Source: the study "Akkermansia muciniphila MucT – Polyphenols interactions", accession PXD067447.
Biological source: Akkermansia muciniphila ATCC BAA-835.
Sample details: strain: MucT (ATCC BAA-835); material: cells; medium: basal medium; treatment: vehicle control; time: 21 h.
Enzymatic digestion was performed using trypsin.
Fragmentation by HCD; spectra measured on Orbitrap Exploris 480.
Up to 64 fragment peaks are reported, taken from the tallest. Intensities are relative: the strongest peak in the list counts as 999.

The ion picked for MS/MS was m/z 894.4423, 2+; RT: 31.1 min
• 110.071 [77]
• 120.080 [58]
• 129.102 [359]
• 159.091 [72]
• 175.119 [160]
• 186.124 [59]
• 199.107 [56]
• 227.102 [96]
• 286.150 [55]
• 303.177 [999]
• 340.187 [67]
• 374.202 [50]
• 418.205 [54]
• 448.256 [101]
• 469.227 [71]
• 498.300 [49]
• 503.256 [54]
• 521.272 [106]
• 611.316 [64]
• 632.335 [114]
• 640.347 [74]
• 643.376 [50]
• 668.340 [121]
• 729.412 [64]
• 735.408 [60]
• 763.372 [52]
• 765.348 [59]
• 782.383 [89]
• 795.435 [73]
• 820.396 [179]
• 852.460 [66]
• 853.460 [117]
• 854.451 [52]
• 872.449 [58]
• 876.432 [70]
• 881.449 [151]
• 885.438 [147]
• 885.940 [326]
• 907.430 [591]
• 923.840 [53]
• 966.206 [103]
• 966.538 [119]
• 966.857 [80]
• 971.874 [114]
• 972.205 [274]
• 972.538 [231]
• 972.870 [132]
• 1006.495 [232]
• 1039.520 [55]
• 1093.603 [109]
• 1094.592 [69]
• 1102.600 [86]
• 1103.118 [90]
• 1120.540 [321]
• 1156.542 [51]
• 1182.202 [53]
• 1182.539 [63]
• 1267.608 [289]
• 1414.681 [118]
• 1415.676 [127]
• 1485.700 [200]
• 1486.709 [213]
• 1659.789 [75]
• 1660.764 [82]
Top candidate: KGSTFFNVSGMTLDQR
Probability: 99%
Mods: none
Monoisotopic mass: 1786.8672 Da
Matched intensity: 58%
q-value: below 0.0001
Source protein: Alcohol dehydrogenase zinc-binding domain protein (Amuc_2116, B2UPP7)
Protein positions: 141-156
Labelled peaks:
ion	m/z
y1	175.119
y2	303.177
y3	418.205
y5	632.335
y6	763.372
y7	820.396
y8	907.430
y9	1006.495
y10	1120.540
y11	1267.608
y12	1414.681
y15	1659.789
b2	186.124
b4	374.202
b5	521.272
b6	668.340
b7	782.383
b8	881.449
b11	1156.542
b14	1485.700
y2-17	286.150
b5-18	503.256
b7-17	765.348
a6	640.347
a8	853.460
prec-18(2+)	885.438
F immonium	120.080
y12 M+1	1415.676
b14 M+1	1486.709